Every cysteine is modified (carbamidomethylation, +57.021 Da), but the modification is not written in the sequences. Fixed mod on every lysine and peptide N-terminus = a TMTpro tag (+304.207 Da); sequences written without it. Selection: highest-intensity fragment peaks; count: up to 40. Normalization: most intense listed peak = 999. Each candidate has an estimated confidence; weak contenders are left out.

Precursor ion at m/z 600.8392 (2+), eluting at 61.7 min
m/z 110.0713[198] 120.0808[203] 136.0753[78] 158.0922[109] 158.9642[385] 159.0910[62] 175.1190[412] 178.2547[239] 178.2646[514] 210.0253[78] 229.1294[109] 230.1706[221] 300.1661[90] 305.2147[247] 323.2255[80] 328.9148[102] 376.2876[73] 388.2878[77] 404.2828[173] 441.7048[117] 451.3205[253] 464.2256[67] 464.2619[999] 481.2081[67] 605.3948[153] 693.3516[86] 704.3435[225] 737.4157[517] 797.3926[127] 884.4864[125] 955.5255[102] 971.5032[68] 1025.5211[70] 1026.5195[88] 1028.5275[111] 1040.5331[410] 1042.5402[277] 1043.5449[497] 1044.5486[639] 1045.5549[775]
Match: VAFDFAAR (prob. 99%)
Monoisotopic mass: 1199.6623 Da
Cleavages seen: 5 of 7
Neutral mass: 1199.664 Da
Order not shown by the fragments: A2-D4
What each peak is: {"y4": 464.26, "b4": 737.42, "y1": 175.12, "whole tag": 305.21, "Imm-F": 120.08, "b1": 404.28, "y7": 797.39, "b5": 884.49, "y1-NH3": 158.09, "y2-NH3": 229.13, "b6": 955.53, "y3-NH3": 300.17, "a1": 376.29, "int(AFDF)": 481.21}

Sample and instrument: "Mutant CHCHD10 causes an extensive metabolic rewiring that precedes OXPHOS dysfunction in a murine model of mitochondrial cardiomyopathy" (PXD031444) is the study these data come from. Species: Mus musculus. Proteolysis was carried out with trypsin. Measured on Orbitrap Fusion Lumos (HCD).